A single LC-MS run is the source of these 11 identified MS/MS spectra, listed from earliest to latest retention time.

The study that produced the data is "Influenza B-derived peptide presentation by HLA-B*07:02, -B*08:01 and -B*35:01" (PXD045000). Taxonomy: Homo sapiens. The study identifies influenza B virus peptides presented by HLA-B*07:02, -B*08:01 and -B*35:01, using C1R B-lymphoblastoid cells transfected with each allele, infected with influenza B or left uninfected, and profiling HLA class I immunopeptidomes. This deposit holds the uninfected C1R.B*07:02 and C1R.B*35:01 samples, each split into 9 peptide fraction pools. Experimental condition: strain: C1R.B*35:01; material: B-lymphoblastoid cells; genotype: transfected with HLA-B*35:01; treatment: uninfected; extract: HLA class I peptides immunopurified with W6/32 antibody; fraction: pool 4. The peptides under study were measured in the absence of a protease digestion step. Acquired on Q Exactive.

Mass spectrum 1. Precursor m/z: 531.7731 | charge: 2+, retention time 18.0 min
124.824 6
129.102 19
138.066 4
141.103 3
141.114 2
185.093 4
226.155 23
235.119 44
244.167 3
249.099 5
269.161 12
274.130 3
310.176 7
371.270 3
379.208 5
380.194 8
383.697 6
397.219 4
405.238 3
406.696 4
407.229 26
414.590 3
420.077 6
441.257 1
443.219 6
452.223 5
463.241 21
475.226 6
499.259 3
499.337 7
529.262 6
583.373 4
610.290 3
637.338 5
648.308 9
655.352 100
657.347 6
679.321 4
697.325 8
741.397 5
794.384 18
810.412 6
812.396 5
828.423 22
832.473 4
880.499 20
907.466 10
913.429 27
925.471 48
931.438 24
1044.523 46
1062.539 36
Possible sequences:
1. HPSTKDQHL (prob. 0.99)
PTMs: none
Precursor mass error: +5.9 ppm
Source protein: Mitogen-activated protein kinase kinase kinase kinase 1 (MAP4K1, Q92918)
Fragment matches:
mz,ion
925.471,y8
235.119,b2
1062.539,p
913.429,b8-H2O
931.438,b8
828.423,y7
463.241,y8^2+
794.384,b7
269.161,y2
907.466,y8-H2O
648.308,b6-H2O
380.194,y3-NH3
810.412,y7-H2O
529.262,internal PSTKD
741.397,y6
379.208,y3-H2O
397.219,y3

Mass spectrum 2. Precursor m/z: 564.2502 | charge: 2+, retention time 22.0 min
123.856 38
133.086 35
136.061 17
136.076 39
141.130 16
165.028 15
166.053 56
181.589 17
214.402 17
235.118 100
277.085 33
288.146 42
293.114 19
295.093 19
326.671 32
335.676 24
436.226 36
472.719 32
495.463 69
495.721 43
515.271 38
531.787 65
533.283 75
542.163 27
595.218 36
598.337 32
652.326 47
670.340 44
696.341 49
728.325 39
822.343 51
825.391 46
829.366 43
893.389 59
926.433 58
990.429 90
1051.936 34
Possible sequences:
1. HPAGGIHYEM[Oxidation] (prob. 0.99)
PTMs: oxidation on M10
Precursor mass error: -0.6 ppm
Source protein: Tyrosine-protein phosphatase non-receptor type 12 (PTPN12, Q05209)
Fragment matches:
mz,ion
235.118,b2
990.429,y9
533.283,b6
893.389,y8
926.433,y9-CH4SO
166.053,y1
822.343,y7
652.326,b7-H2O
670.340,b7
495.721,y9^2+
288.146,b3-H2O
136.076,Imm-Y
515.271,b6-H2O
595.218,y4
277.085,y2-H2O
472.719,b9-H2O^2+
326.671,b7-H2O^2+
335.676,b7^2+
295.093,y2
293.114,internal YE

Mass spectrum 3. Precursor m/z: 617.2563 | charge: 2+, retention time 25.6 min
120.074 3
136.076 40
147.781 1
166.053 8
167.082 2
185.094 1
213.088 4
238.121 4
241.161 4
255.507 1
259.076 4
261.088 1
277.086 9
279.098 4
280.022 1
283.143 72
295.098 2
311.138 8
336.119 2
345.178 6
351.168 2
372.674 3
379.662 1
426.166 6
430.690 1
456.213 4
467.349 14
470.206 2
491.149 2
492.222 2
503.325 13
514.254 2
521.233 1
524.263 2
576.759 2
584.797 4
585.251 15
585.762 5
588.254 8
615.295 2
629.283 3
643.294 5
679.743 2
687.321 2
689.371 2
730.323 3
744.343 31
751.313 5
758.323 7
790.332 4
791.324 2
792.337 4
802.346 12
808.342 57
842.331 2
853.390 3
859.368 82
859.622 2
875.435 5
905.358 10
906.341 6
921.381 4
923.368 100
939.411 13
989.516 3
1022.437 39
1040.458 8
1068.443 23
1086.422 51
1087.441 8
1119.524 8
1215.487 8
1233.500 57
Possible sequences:
1. FYDGYRHEM[Oxidation] (prob. 0.99)
PTMs: oxidation on M9
Precursor mass error: +4.9 ppm
Source protein: 6-phosphogluconate dehydrogenase, decarboxylating (PGD, P52209)
Fragment matches:
mz,ion
923.368,y7
859.368,y7-CH4SO
283.143,a2
1233.500,p
808.342,y6
1086.422,y8
136.076,Imm-Y
1022.437,y8-CH4SO
744.343,y6-CH4SO
1068.443,b8
585.251,p-CH4SO^2+
939.411,b7
802.346,b6
905.358,y7-H2O
277.086,y2-H2O
166.053,y1
588.254,y4
311.138,b2
1040.458,a8
426.166,b3
906.341,y7-NH3
751.313,y5
790.332,y6-H2O
279.098,internal YD
791.324,y6-NH3
492.222,internal DGYR
687.321,y5-CH4SO
470.206,b7^2+
336.119,internal YDG
514.254,internal GYRH
295.098,y2

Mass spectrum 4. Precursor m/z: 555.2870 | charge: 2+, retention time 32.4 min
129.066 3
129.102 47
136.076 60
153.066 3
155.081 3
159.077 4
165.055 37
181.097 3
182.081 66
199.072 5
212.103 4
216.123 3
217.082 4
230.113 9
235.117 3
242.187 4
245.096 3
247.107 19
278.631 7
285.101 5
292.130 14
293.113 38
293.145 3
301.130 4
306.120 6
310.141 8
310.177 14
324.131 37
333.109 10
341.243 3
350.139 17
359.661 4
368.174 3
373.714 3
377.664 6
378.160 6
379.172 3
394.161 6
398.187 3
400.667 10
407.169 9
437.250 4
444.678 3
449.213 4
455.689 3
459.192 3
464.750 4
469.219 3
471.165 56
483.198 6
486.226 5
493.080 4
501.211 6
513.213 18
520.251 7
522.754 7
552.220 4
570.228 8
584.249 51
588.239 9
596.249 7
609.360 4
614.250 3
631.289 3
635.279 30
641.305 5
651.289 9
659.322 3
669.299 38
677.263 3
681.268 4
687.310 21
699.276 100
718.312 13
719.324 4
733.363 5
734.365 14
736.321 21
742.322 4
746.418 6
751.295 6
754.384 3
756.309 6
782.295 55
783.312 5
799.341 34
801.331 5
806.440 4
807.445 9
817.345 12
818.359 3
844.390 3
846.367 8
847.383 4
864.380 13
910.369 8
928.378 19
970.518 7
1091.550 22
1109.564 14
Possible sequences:
1. EAYHSVIKY (prob. 0.95)
PTMs: none
Precursor mass error: +3.7 ppm
Source protein: Trafficking protein particle complex subunit 12 (TRAPPC12, Q8WVT3)
Fragment matches:
mz,ion
182.081,y1
136.076,Imm-Y
669.299,b6-H2O
687.310,b6
310.177,y2
1109.564,p
588.239,b5
570.228,b5-H2O
501.211,b4
483.198,b4-H2O
746.418,y6
609.360,y5
464.750,b8^2+
437.250,internal HSVI
373.714,y6^2+
Apparently also in the isolation window: DAHM[Oxidation]LDTQY, charge 2, m/z 555.24; its peaks: y2 310.141, b3 324.131, b4 471.165, b5 584.249, b6 699.276

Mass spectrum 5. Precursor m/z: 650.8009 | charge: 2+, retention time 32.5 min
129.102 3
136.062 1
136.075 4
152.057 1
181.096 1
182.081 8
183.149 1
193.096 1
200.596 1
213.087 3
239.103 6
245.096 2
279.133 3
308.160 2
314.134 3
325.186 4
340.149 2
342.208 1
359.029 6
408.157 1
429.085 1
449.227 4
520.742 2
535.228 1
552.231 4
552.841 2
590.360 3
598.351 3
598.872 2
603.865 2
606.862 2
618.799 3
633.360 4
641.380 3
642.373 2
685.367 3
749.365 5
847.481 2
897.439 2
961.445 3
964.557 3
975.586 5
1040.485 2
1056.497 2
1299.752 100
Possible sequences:
1. M[Oxidation]PYKVNPDTGY (prob. 0.99)
PTMs: oxidation on M1
Precursor mass error: +5.2 ppm
Source protein: Serine hydroxymethyltransferase, cytosolic (SHMT1, P34896)
Fragment matches:
mz,ion
182.081,y1
239.103,y2
749.365,b6
136.075,Imm-Y
552.231,y5
961.445,b8
685.367,b6-CH4SO
618.799,p-CH4SO^2+
245.096,b2
1056.497,y9
340.149,y3
181.096,b2-CH4SO
408.157,b3

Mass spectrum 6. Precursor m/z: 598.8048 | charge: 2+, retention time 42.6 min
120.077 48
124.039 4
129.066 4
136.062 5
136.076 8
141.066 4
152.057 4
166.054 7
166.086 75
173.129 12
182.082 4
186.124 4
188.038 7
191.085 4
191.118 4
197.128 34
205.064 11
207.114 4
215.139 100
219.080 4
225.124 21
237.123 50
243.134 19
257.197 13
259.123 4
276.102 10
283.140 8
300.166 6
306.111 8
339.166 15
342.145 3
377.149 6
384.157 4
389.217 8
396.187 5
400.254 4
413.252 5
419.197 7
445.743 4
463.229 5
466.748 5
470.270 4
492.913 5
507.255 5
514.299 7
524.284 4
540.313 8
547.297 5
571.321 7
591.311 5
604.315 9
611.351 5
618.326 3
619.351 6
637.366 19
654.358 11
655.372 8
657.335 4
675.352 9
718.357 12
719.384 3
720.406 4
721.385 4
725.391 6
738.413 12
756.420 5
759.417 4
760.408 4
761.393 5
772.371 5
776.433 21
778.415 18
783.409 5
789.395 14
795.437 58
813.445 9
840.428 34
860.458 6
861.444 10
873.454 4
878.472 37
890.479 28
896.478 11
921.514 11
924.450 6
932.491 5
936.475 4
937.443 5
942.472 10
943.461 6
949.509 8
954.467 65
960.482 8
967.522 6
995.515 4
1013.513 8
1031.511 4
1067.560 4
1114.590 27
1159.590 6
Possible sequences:
1. ELNGKLTGM[Oxidation]AF (prob. 0.99)
PTMs: oxidation on M9
Precursor mass error: +3.6 ppm
Source protein: Glyceraldehyde-3-phosphate dehydrogenase (GAPDH, P04406)
Fragment matches:
mz,ion
215.139,a2
166.086,y1
954.467,y9
795.437,b8-H2O
237.123,y2
840.428,y8
890.479,y9-CH4SO
225.124,b2-H2O
776.433,y8-CH4SO
637.366,b6-H2O
243.134,b2
339.166,b3-H2O
738.413,b7-H2O
205.064,internal GM[Oxidation]
896.478,b9-CH4SO
942.472,b9-H2O
276.102,internal GM[Oxidation]A
813.445,b8
306.111,internal TGM[Oxidation]
1013.513,b10-H2O
960.482,b9
655.372,b6
419.197,internal LTGM[Oxidation]
943.461,b9-NH3
300.166,internal NGK
377.149,internal TGM[Oxidation]A
967.522,b10-CH4SO
507.255,b10-H2O^2+
413.252,internal LNGK
591.311,y6-CH4SO
756.420,b7
783.409,y7
396.187,b4-H2O
937.443,y9-NH3
932.491,a9
384.157,y3
1031.511,b10
400.254,internal GKLT
191.085,internal M[Oxidation]A-CO
186.124,internal GK
1067.560,y10
936.475,y9-H2O
524.284,b5-H2O
219.080,internal M[Oxidation]A

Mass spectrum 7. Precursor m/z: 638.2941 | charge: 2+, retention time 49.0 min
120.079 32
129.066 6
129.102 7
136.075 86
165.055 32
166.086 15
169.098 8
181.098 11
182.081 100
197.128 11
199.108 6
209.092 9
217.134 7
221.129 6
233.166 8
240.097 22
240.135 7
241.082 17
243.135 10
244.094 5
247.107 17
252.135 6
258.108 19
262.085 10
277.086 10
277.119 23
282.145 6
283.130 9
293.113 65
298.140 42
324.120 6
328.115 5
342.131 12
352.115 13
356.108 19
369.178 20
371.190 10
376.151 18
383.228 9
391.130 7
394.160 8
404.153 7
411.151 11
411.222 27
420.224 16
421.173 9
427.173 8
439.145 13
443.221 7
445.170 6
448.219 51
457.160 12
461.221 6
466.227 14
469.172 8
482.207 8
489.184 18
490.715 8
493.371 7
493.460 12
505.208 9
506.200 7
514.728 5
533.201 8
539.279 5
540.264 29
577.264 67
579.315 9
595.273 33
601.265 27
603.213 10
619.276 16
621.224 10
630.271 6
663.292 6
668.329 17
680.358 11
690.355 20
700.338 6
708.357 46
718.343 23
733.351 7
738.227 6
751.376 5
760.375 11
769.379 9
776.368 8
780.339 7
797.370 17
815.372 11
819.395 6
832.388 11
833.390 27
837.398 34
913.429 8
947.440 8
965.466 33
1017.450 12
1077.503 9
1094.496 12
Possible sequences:
1. EPAPAEIEQEY (prob. 0.99)
PTMs: none
Precursor mass error: +5.5 ppm
Source protein: Protein Jumonji (JARID2, Q92833)
Fragment matches:
mz,ion
182.081,y1
136.075,Imm-Y
577.264,b6-H2O
293.113,y2-H2O
448.219,b5-H2O
708.357,b7
298.140,b3
837.398,b8
595.273,b6
965.466,b9
540.264,internal PAEIE
411.222,internal PAEI
240.097,internal EQ-H2O
369.178,internal APAE
258.108,internal EQ
668.329,internal PAEIEQ
466.227,b5
1094.496,b10
680.358,a7
243.135,internal EI
371.190,internal IEQ
579.315,internal PAPAEI
421.173,y3-H2O
209.092,b2-H2O
947.440,b9-H2O
169.098,internal PA
240.135,internal APA
819.395,b8-H2O
199.108,a2

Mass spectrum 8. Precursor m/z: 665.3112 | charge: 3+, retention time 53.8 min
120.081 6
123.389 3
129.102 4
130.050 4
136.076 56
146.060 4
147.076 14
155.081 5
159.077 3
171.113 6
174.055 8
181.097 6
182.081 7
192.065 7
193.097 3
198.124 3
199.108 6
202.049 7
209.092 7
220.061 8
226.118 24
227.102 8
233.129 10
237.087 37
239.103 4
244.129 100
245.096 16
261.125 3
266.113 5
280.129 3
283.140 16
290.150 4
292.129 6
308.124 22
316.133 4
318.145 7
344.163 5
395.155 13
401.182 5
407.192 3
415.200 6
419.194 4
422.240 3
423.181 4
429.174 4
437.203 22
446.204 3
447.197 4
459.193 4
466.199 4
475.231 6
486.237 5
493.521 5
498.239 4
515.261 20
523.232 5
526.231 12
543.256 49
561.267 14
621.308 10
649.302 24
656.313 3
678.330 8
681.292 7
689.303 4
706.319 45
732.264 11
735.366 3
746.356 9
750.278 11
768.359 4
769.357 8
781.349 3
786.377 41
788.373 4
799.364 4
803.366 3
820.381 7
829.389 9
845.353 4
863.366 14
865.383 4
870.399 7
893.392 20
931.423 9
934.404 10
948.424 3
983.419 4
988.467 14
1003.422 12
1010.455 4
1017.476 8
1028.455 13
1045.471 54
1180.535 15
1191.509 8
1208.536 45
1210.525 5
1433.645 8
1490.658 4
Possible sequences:
1. YPQGPYPQGGYPQGPYPQ (prob. 0.99)
PTMs: none
Precursor mass error: +5.6 ppm
Source protein: Protein lifeguard 1 (GRINA, Q7Z429)
Fragment matches:
mz,ion
244.129,y2
136.076,Imm-Y
1045.471,b10
543.256,b5
1208.536,b11
706.319,b6
786.377,y7
226.118,y2-H2O
515.261,a5
283.140,internal PQG
1180.535,a11
147.076,y1
561.267,y5
1028.455,b10-NH3
526.231,b5-NH3
233.129,a2
931.423,b8
227.102,y2-NH3
1433.645,b13
1017.476,a10
1191.509,b11-NH3
769.357,y7-NH3
318.145,internal GPY
415.200,internal GPYP
155.081,internal GP
486.237,y4-H2O
1490.658,b14
130.050,y1-NH3
429.174,b4-NH3
407.192,y3
446.204,b4
261.125,b2
803.366,b7

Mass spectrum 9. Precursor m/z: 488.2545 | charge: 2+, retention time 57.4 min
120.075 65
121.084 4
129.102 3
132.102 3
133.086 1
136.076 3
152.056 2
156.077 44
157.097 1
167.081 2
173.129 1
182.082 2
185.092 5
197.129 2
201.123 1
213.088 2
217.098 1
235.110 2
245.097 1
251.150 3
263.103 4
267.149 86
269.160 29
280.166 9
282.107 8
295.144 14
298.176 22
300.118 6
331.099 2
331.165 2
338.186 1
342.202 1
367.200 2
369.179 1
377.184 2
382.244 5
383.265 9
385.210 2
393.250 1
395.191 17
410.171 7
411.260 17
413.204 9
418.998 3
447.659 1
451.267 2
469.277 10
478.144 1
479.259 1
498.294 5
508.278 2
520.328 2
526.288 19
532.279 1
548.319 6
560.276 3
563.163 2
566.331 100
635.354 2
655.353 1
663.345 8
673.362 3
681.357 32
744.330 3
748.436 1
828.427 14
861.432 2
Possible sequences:
1. FFDPSLLH (prob. 0.99)
PTMs: none
Precursor mass error: +8.5 ppm
Source protein: GPI-anchor transamidase component PIGS (PIGS, Q96S52)
Fragment matches:
mz,ion
566.331,y5
267.149,a2
156.077,y1
681.357,y6
269.160,y2
298.176,internal PSL
411.260,internal PSLL
828.427,y7
295.144,b2
469.277,y4
413.204,internal DPSL
280.166,internal PSL-H2O
282.107,internal DPS-H2O
663.345,y6-H2O
410.171,b3
300.118,internal DPS
548.319,y5-H2O
382.244,y3
185.092,internal PS
263.103,internal FD
251.150,y2-H2O
451.267,y4-H2O
213.088,internal DP
167.081,internal PS-H2O
235.110,internal FD-CO
201.123,internal SL
157.097,internal PS-CO
173.129,internal SL-CO

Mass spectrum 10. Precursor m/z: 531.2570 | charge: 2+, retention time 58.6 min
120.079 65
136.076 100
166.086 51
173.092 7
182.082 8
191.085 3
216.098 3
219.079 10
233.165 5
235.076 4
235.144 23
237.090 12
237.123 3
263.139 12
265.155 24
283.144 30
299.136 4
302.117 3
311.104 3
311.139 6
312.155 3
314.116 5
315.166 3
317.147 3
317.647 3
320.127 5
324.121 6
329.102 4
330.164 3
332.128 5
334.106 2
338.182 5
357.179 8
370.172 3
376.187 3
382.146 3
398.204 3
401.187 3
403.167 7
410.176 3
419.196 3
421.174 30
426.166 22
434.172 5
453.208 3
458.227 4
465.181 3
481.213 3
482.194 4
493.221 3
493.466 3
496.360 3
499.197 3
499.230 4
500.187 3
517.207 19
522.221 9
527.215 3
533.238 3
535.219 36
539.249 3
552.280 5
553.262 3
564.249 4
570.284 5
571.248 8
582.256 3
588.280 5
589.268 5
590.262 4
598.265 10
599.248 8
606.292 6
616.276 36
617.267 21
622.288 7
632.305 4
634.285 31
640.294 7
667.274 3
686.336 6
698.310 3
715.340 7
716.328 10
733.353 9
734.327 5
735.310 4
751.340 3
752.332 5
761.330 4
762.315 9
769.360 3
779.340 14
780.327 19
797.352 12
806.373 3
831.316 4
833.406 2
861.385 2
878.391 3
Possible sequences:
1. M[Oxidation]ATNTVYVF (prob. 0.99)
PTMs: oxidation on M1
Precursor mass error: +9.0 ppm
Source protein: DNA-directed RNA polymerase II subunit RPB2 (POLR2B, P30876)
Fragment matches:
mz,ion
136.076,Imm-Y
120.079,Imm-F
166.086,y1
535.219,b5
616.276,b6-H2O
634.285,b6
265.155,y2
235.144,internal VY-CO
517.207,b5-H2O
780.327,b7-NH3
779.340,b7-H2O
797.352,b7
263.139,internal VY
219.079,b2
733.353,b7-CH4SO
173.092,internal AT
606.292,a6
570.284,b6-CH4SO
434.172,b4
320.127,b3
299.136,internal TNT-H2O
302.117,b3-H2O
370.172,b4-CH4SO
315.166,internal NTV
216.098,internal TN
191.085,a2
317.147,internal TNT
769.360,a7

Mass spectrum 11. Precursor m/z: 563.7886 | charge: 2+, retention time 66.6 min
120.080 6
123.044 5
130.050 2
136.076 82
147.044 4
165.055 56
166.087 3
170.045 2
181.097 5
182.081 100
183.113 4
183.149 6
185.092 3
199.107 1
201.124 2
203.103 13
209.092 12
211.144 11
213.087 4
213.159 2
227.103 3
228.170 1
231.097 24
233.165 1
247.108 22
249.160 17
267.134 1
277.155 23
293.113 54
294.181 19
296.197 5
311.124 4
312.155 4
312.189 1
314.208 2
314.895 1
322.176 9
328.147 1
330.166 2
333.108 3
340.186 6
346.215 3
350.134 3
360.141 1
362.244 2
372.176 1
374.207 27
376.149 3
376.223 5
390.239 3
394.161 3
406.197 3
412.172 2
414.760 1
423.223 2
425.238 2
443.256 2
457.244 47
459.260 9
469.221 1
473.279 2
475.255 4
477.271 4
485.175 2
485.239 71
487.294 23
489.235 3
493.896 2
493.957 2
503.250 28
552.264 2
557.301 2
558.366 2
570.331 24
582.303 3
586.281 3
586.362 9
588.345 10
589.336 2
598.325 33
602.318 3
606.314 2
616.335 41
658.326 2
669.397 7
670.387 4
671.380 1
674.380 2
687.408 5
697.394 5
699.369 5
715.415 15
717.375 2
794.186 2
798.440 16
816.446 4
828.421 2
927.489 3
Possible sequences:
1. EPIYIVTEY (prob. 0.99)
PTMs: none
Precursor mass error: +2.9 ppm
Fragment matches:
mz,ion
182.081,y1
136.076,Imm-Y
485.239,b4-H2O
293.113,y2-H2O
616.335,b5
598.325,b5-H2O
503.250,b4
374.207,internal PIY
231.097,internal TE
277.155,internal IY
487.294,internal PIYI
249.160,internal IY-CO
798.440,b7-H2O
203.103,internal TE-CO
209.092,b2-H2O
211.144,internal PI
586.362,internal PIYIV
322.176,b3-H2O
183.149,internal PI-CO
340.186,b3
687.408,internal PIYIVT
296.197,internal IVT-H2O
376.223,internal YIV
697.394,b6-H2O
816.446,b7
475.255,a4
213.087,internal TE-H2O
183.113,internal VT-H2O
312.155,internal VTE-H2O
477.271,internal YIVT
311.124,y2
390.239,internal IYI
394.161,y3-H2O
927.489,b8-H2O
227.103,b2
412.172,y3
201.124,internal VT
314.208,internal IVT
330.166,internal VTE
213.159,internal IV
606.314,y5-H2O
199.107,a2
312.189,a3